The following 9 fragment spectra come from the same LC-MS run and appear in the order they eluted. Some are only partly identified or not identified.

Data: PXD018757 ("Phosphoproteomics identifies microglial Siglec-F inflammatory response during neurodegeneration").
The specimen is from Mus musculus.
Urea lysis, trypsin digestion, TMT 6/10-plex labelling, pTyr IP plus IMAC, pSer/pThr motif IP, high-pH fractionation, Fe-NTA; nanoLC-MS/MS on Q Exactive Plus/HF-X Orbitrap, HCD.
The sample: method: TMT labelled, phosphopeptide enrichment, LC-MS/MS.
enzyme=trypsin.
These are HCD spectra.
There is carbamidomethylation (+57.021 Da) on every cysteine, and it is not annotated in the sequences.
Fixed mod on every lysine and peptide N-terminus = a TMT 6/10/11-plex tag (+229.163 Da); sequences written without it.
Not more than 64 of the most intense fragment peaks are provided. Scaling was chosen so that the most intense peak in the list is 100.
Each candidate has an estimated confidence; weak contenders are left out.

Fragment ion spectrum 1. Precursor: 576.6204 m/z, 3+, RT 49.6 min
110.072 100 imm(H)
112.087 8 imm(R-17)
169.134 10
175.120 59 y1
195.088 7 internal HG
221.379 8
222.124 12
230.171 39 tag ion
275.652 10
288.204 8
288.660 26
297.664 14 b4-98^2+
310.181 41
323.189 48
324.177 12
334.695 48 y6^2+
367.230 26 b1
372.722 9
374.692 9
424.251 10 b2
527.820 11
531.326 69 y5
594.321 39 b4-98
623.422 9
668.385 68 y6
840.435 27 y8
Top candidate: HGTS(ph)PVGDHGSLVR (confidence 80%); or HGT(ph)SPVGDHGSLVR (confidence 20%)
Localization is not certain.
Measured neutral mass: 1726.839 Da

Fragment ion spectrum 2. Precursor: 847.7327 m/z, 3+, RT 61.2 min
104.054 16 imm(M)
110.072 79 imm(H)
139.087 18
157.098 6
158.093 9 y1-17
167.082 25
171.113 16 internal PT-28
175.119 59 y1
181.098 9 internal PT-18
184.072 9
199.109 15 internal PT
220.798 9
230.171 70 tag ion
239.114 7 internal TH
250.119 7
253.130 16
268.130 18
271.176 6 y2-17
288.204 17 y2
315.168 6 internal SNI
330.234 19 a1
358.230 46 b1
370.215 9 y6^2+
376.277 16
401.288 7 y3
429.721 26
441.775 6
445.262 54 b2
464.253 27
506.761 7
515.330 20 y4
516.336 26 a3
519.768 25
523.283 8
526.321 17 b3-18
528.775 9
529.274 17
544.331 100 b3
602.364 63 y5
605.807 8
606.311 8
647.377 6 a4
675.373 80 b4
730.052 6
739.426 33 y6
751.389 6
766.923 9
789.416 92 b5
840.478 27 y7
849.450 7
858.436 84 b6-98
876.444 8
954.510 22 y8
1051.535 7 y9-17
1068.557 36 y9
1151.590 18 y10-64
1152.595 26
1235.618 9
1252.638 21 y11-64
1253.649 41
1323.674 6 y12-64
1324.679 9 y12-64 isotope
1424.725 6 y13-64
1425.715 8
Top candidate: QSVMNS(ph)PTATM(ox)NNTHSNILR (confidence 90%)
Mods: phosphorylation on S6 and oxidation on M11
Formula: C97[13C]4H171N31[15N]O38PS2
Monoisotopic mass: 2540.1716 Da
Measured neutral mass: 2540.176 Da

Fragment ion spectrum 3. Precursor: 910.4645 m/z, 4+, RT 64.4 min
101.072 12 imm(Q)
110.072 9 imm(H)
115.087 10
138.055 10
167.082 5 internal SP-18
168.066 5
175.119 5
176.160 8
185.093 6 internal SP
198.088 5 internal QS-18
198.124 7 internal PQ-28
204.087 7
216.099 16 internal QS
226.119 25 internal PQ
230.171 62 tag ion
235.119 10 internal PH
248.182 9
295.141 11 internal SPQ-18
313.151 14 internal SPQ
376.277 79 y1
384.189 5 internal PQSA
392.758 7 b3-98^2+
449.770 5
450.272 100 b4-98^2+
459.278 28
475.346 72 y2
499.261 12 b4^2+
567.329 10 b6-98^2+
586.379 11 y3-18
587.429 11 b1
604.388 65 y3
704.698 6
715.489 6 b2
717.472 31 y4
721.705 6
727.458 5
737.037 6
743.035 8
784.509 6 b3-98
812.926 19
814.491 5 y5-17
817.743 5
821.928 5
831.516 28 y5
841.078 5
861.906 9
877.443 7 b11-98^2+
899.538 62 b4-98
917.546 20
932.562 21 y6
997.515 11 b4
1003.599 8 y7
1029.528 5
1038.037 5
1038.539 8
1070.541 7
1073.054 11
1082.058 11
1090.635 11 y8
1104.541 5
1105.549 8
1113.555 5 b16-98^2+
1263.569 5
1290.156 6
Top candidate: KQS(ph)DPHSM(ox)DRDGQTVSPQSATNLEVK (confidence 98%)
Mods: phosphorylation on S3 and oxidation on M8
Formula: C140[13C]12H252N40[15N]3O55PS
Monoisotopic mass: 3637.8016 Da
Measured neutral mass: 3637.829 Da

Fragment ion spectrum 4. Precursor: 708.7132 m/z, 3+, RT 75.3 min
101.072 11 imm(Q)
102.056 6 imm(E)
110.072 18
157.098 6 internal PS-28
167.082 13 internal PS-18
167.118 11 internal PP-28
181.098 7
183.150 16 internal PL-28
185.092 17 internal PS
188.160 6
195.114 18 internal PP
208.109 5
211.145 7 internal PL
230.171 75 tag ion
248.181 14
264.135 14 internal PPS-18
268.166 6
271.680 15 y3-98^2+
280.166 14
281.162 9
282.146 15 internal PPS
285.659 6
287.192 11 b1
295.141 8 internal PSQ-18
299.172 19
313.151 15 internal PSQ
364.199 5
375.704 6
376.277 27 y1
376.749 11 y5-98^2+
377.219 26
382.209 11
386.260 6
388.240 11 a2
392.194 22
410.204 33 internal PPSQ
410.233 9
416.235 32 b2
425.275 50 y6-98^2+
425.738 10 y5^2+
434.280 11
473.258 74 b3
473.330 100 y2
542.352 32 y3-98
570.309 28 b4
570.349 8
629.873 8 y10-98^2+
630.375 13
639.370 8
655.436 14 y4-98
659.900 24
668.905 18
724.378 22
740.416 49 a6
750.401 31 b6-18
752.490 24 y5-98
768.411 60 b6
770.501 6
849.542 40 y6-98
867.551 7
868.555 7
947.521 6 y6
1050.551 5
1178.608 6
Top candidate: GEGPPTPPSQPPLS(ph)PK (confidence 99%)
Mods: phosphorylation on S14
Formula: C87[13C]8H153N20[15N]2O30P
Monoisotopic mass: 2123.1070 Da
Measured neutral mass: 2123.118 Da

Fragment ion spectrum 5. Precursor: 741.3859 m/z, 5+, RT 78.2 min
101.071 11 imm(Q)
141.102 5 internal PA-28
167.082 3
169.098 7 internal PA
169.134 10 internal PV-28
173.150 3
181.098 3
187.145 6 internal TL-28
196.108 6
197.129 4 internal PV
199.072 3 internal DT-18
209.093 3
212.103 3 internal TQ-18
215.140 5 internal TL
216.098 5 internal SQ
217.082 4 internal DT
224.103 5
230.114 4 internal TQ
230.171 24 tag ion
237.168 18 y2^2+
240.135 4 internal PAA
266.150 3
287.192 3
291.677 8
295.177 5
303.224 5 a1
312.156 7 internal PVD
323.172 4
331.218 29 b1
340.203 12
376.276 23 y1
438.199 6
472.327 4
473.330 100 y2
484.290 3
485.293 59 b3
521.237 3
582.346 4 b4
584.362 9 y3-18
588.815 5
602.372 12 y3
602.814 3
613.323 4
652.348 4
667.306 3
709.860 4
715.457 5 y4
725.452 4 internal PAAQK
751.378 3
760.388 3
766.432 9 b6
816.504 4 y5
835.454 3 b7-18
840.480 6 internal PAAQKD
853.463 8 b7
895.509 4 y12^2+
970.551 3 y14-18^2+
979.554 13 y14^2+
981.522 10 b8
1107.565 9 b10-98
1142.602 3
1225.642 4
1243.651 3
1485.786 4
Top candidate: TPGPPSSQGS(ph)PVDTQPAAQKDSSQTLEPK (confidence 99%)
Mods: phosphorylation on S10
Formula: C147[13C]12H260N38[15N]3O57P
Monoisotopic mass: 3701.8758 Da
Measured neutral mass: 3701.893 Da

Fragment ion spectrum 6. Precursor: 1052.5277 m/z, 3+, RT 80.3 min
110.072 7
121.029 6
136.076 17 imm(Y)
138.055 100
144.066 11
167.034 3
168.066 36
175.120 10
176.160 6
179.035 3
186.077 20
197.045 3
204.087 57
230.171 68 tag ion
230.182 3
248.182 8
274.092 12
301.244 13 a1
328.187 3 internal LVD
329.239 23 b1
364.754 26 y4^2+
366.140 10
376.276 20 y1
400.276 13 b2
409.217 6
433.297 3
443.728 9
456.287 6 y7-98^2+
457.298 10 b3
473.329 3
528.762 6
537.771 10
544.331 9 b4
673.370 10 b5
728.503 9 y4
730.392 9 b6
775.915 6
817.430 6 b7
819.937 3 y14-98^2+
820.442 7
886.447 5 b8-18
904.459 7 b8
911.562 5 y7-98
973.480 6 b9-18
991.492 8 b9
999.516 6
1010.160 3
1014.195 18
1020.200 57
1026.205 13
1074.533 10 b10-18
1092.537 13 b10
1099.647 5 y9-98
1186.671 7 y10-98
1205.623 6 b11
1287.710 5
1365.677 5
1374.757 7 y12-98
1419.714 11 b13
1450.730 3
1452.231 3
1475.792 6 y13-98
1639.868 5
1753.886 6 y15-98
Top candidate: VAGSEGSSSTLVDYTSTSSTGGS(ph)PVRK (confidence 98%)
Mods: phosphorylation on S23
Formula: C123[13C]8H218N33[15N]2O52P
Monoisotopic mass: 3154.5437 Da
Measured neutral mass: 3154.561 Da

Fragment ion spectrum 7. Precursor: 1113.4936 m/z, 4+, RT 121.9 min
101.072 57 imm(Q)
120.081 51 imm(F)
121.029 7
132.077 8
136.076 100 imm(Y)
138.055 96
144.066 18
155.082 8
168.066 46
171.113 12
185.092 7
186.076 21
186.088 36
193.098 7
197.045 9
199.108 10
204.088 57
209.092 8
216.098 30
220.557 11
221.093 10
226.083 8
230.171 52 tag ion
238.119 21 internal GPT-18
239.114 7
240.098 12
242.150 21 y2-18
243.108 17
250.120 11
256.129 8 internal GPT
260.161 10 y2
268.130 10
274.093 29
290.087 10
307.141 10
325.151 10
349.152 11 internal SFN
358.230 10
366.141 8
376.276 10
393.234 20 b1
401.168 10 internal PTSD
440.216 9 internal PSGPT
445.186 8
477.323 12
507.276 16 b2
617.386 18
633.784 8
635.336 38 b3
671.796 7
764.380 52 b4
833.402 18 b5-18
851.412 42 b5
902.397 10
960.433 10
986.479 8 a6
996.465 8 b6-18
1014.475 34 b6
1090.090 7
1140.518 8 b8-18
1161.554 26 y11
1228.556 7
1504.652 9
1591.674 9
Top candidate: YNQESYGSSGGY(ph)SQQANLGPTSDEFGQQPSGPTSFNNQI (confidence 15%); or YNQESYGS(ph)SGGYSQQANLGPTSDEFGQQPSGPTSFNNQI (confidence 15%); or YNQESYGSS(ph)GGYSQQANLGPTSDEFGQQPSGPTSFNNQI (confidence 10%); or YNQESYGSSGGYSQQANLGPTS(ph)DEFGQQPSGPTSFNNQI (confidence 10%)
Localization is not certain.
Measured neutral mass: 4449.945 Da

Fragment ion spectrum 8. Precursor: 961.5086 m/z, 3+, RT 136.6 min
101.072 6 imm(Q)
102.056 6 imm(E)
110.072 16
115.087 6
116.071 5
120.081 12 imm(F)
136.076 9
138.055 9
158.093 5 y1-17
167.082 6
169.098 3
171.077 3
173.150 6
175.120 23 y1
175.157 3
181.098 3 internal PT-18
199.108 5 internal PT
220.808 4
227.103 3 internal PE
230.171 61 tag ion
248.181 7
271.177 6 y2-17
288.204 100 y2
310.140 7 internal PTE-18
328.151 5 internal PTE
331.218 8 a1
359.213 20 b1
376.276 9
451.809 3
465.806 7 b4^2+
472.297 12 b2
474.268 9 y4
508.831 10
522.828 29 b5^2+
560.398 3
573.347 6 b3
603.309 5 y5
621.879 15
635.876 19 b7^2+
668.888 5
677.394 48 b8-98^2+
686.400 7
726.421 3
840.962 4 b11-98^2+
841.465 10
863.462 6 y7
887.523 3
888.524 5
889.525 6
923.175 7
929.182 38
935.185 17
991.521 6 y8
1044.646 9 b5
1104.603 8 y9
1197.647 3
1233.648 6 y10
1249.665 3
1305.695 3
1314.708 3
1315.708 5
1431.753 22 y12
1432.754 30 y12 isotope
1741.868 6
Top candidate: ELTKNPET(ph)PTELQFIEADLR (confidence 99%)
Mods: phosphorylation on T8
Formula: C119[13C]8H207N28[15N]2O43P
Monoisotopic mass: 2881.4880 Da
Measured neutral mass: 2881.504 Da

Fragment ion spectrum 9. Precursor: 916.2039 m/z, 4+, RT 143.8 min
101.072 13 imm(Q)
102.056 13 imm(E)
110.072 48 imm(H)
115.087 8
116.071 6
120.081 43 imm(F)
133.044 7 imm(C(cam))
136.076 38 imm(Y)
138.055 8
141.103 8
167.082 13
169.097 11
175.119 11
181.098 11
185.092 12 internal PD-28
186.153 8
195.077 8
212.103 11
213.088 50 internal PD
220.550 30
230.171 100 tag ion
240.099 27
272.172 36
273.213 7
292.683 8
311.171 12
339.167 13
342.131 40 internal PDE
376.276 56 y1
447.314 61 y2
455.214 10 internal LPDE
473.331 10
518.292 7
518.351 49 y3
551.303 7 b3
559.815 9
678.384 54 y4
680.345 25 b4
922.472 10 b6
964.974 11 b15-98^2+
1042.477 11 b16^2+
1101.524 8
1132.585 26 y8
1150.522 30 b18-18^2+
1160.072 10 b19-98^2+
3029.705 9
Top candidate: SYAEIEQT(ph)ITLDHSEGFSVLPDELCAAK (confidence 65%); or SYAEIEQTIT(ph)LDHSEGFSVLPDELCAAK (confidence 10%); or SYAEIEQTITLDHS(ph)EGFSVLPDELCAAK (confidence 10%)
Localization is not certain.
Measured neutral mass: 3660.786 Da